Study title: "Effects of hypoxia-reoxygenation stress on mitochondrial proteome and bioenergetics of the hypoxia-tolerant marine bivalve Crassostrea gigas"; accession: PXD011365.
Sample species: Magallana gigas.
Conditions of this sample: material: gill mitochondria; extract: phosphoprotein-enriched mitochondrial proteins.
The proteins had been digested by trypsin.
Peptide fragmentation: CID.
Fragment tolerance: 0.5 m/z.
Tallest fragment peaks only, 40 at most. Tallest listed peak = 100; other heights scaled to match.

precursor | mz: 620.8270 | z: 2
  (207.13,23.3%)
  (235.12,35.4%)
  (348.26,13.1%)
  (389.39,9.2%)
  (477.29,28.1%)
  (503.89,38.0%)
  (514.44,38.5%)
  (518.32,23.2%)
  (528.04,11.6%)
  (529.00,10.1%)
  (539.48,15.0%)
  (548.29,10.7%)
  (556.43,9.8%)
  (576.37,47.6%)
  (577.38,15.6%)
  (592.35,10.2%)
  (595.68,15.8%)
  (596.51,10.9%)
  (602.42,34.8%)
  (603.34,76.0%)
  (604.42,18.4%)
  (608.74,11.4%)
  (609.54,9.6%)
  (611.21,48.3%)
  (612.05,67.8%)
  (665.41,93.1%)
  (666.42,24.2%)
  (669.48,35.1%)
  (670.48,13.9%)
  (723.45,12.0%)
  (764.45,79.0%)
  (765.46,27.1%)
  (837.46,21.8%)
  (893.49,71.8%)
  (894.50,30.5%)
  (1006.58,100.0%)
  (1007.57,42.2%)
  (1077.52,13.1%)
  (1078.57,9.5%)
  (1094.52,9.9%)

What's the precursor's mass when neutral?
With 1.00728 as the proton mass, (m/z − 1.00728) × 2 = 1239.639 Da.

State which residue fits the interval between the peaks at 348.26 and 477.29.
The gap comes to 129.03. The residue that fits is glutamate (E), residue mass 129.04.

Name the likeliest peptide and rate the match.
YALEVFELEK
Probability: 99%

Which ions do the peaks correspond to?
207.13 -> a2; 235.12 -> b2; 348.26 -> b3; 389.39 -> y3; 477.29 -> b4; 503.89 -> y8++; 518.32 -> y4; 539.48 -> y9++; 576.37 -> b5; 577.38 -> b5 iso1; 612.05 -> parent-H2O++; 665.41 -> y5; 666.42 -> y5 iso1; 723.45 -> b6; 764.45 -> y6; 765.46 -> y6 iso1; 893.49 -> y7; 894.50 -> y7 iso1; 1006.58 -> y8; 1007.57 -> y8 iso1; 1077.52 -> y9; 1078.57 -> y9 iso1; 1094.52 -> b9

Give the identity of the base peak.
What appears at m/z 1006.58 is y8, namely the last 8 residues (LEVFELEK), charge 1+.